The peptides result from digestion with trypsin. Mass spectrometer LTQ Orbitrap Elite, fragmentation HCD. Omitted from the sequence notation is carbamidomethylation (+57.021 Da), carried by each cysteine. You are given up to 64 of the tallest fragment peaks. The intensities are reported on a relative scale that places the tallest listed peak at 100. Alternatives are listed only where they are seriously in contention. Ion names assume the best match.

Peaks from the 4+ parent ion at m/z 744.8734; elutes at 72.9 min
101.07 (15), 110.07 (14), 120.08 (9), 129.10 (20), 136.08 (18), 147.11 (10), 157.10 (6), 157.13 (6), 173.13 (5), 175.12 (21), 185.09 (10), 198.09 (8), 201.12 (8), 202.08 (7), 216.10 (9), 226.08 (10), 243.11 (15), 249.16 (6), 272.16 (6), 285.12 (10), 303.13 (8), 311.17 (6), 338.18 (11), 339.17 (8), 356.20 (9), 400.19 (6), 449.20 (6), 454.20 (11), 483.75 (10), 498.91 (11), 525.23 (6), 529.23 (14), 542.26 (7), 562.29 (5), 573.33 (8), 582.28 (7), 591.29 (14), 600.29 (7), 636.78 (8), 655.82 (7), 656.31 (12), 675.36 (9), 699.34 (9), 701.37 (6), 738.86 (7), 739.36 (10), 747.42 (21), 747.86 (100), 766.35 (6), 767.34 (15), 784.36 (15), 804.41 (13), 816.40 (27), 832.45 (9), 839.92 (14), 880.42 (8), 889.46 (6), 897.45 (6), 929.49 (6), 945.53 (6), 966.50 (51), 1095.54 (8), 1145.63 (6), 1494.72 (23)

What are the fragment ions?
747.86 [y13(2+)], 966.50 [y8], 1494.72 [y13], 175.12 [y1], 136.08 [immonium Y], 243.11 [b2], 767.34 [b7-17], 101.07 [a1], 784.36 [b7], 839.92 [y15(2+)], 529.23 [PSSQE internal], 110.07 [immonium H], 804.41 [y14(2+)], 498.91 [y13(3+)], 454.20 [b4-17], 338.18 [y2], 739.36 [y13-18(2+) M+1], 483.75 [y8(2+)], 285.12 [SNT-18 internal], 185.09 [PS internal], 226.08 [b2-17], 699.34 [y12(2+)], 675.36 [y5], 356.20 [b3], 216.10 [NT internal], 1095.54 [y9], 198.09 [NT-18 internal], 303.13 [SNT internal], 339.17 [b3-17], 201.12 [IS internal], 655.82 [y11(2+)], 738.86 [y13-18(2+)], 202.08 [SN internal], 542.26 [b5], 766.35 [b7-18], 272.16 [TVA internal], 897.45 [b8], 889.46 [y16(2+)], 525.23 [b5-17], 400.19 [PSSQ internal], 157.10 [PS-28 internal], 173.13 [IS-28 internal]

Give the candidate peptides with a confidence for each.
QNLDANQISNTVAIPSSQEPGHSHIYR
Certainty: 99%

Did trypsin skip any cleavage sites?
None present.